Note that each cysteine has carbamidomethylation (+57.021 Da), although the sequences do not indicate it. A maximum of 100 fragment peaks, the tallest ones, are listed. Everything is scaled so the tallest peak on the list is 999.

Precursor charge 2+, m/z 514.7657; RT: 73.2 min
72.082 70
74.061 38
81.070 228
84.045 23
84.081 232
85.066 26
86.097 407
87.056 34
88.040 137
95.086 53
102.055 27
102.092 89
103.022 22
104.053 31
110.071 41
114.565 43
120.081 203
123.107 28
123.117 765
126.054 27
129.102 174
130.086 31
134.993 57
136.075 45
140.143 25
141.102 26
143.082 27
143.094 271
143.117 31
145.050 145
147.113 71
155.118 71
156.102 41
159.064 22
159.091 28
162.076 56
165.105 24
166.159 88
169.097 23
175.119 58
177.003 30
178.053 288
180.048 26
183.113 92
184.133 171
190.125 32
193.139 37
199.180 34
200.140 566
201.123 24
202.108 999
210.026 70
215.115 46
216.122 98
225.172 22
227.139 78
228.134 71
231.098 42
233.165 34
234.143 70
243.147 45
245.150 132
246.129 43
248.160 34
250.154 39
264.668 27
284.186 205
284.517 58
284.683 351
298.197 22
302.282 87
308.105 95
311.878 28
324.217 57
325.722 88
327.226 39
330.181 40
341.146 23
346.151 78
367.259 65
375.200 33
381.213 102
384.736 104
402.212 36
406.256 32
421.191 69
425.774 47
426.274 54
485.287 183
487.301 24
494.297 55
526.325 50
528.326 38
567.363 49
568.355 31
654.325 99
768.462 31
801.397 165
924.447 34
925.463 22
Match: NLFCIFSK
Estimated confidence: very strong
Molecular formula: C48H73N11O12S
Calculated monoisotopic mass: 1027.5161 Da
Precursor mass error: +0.7 ppm
Bond coverage: 6 of 7
From protein: Glycerol-3-phosphate O-acyltransferase (GPAT, D7FWA5)
Taxon: Ectocarpus siliculosus
Order not fixed by the main ion series: N1-L2
Fragment annotation:
y1: 147.11
y2: 234.14
y3: 381.21
y4: 494.30
y5: 654.33
y6: 801.40
b2: 228.13
b3: 375.20
y1-H2O: 129.10
y1-NH3: 130.09
a1: 87.06
a2: 200.14
int(LFC): 421.19
imm. K-NH3: 84.08
imm. L/I: 86.10
imm. F: 120.08

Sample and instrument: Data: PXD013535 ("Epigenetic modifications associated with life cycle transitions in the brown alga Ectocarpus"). Sample from Ectocarpus siliculosus. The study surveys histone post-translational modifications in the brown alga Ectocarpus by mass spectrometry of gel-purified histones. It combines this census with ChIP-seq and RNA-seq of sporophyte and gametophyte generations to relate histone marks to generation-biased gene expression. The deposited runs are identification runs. Sample details: strain: Ec32; material: histones from isolated nuclei; extract: acid-extracted histones, SDS-PAGE gel band, protease digest. enzyme=trypsin. Fragmentation: HCD; instrument: Q Exactive HF-X.